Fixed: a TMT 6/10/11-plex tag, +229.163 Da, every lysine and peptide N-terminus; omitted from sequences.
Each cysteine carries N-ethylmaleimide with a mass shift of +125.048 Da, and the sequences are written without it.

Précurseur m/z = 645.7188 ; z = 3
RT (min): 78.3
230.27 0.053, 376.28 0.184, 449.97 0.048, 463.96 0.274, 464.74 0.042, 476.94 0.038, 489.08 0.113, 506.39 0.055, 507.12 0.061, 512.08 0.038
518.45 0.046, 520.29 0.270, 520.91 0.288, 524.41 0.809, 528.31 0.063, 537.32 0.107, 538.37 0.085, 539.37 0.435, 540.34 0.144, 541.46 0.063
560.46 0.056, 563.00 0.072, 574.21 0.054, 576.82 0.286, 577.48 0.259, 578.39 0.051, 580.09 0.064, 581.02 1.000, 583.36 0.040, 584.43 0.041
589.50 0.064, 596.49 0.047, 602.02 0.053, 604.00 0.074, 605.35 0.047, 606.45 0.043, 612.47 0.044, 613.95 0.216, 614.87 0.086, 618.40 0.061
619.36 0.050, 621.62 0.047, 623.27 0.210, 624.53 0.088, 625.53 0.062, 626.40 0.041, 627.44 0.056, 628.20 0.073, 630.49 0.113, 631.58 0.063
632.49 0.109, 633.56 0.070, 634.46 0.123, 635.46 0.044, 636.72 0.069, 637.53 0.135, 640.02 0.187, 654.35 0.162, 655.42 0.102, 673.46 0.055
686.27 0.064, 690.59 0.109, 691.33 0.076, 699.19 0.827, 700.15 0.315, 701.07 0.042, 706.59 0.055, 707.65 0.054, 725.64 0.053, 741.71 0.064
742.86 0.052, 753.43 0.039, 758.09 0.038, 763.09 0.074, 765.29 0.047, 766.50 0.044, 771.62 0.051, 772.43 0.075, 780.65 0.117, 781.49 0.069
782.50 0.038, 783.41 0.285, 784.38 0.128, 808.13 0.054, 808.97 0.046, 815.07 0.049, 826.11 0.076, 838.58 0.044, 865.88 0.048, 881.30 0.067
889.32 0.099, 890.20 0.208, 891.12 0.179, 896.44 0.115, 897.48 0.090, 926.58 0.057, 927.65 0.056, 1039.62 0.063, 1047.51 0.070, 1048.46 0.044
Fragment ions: [(376.28, "y(1)+ +K"), (539.37, "y(2)+ +Y"), (654.35, "y(3)+ +D"), (783.41, "y(4)+ +E"), (896.44, "y(5)+ +L"), (926.58, "b(6)+"), (463.96, "b(6)++"), (1039.62, "b(7)+ +L"), (520.29, "b(7)++"), (576.82, "b(8)++ +L"), (699.19, "b(10)++ +ED"), (780.65, "b(11)++ +Y"), (632.49, "b(9)-H2O++"), (640.02, "precursor-H2O+++"), (540.34, "y(2)+ iso1"), (784.38, "y(4)+ iso1")]
Possible sequences:
1) LREAVQLLEDYK (99%)
Formula: C82[13C]8H149N19[15N]2O25
Source protein: Sideroflexin-5 (Sfxn5, Q925N0)
Position in protein: 62-73
Species: Mus musculus
Precursor neutral mass: 1934.135 Da
Order not shown by the fragments: L1-Q6

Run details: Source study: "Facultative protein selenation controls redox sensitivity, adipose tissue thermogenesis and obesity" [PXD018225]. Derived from Mus musculus. Tissue homogenized with TCEP and iodoacetamide or NEM alkylation, LysC/trypsin digestion, C18 SPE; nanoLC C18 180 min gradient, data-dependent MS/MS on Orbitrap (Fusion/Velos), some experiments with TMT SPS-MS3 quantitation. Digested with trypsin. Measured on LTQ Orbitrap Velos (CID). Fragment tolerance: 0.5 m/z.